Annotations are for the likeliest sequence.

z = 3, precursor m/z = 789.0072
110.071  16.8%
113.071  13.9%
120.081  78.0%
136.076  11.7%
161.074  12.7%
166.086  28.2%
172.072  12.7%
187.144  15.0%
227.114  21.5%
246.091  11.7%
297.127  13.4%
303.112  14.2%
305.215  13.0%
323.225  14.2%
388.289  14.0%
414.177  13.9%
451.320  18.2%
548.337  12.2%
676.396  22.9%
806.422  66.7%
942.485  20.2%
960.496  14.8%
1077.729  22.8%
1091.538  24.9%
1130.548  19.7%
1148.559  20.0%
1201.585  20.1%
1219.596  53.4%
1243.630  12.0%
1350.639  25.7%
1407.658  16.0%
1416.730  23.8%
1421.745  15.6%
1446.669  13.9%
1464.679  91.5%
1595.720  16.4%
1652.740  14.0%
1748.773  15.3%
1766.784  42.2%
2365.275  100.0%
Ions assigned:
- 166.086: y1 +F
- 297.127: y2 +M
- 806.422: b4
- 960.496: b6 +PG
- 1091.538: b7 +M
- 1148.559: b8 +G
- 1219.596: b9 +A
- 1350.639: b10 +M
- 1407.658: b11 +G
- 1464.679: b12 +G
- 1595.720: b13 +M
- 1652.740: b14 +G
- 1766.784: b16 +GG
- 942.485: b6-H2O
- 1130.548: b8-H2O
- 1201.585: b9-H2O
- 1446.669: b12-H2O
- 1748.773: b16-H2O
- 172.072: int GGG
- 246.091: int GMG
- 303.112: int GGMG
- 548.337: int K[TMTpro]D
- 120.081: imm F
- 305.215: whole tag
Matches:
- EEK[TMTpro]DPGMGAMGGMGGGMGGGMF | 99%
Mods: a TMTpro tag on K3; Elemental formula: C90[13C]7H154N24[15N]2O32S5; Calculated monoisotopic mass: 2364.0002 Da; Mass error: -0.2 ppm; Explained intensity: 65%; Source protein: 60 kDa heat shock protein, mitochondrial (Hspd1, P63039); Measured neutral mass: 2364.000 Da; Residues the ladder does not order: E1-D4, P5-G6, M17-G20

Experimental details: Taxon: Rattus norvegicus. Sample details: material: hippocampus; time: young adult (8 weeks old at start); tmt mix: ethanol gavage and water gavage rats; fraction: 18. The protease used was trypsin. Instrument of acquisition: Q Exactive HF.